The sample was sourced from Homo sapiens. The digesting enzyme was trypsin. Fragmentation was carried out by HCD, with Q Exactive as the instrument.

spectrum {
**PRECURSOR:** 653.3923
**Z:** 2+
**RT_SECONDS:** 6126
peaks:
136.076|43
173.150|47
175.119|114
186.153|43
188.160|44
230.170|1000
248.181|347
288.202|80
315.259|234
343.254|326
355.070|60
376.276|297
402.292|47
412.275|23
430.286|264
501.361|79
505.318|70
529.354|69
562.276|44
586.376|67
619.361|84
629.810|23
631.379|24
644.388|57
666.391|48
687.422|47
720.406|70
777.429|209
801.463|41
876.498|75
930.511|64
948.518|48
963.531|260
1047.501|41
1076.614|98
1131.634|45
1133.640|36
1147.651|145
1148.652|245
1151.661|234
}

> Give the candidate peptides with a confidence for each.
1) (+229.16)-LSVGTNEK(+229.16) (0.99)

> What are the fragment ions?
230.170: intact tag
315.259: a1
343.254: b1
376.276: y1
402.292: a2
412.275: b2-H2O
430.286: b2
501.361: a3
505.318: y2
529.354: b3
586.376: b4
619.361: y3
644.388: prec-H2O²⁺
687.422: b5
720.406: y4
777.429: y5
801.463: b6
876.498: y6
930.511: b7
963.531: y7

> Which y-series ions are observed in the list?
y1, y2, y3, y4, y5, y6 and y7.

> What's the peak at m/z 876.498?
Identity of m/z 876.498: y6 - the last 6 residues (VGTNEK), charge 1+.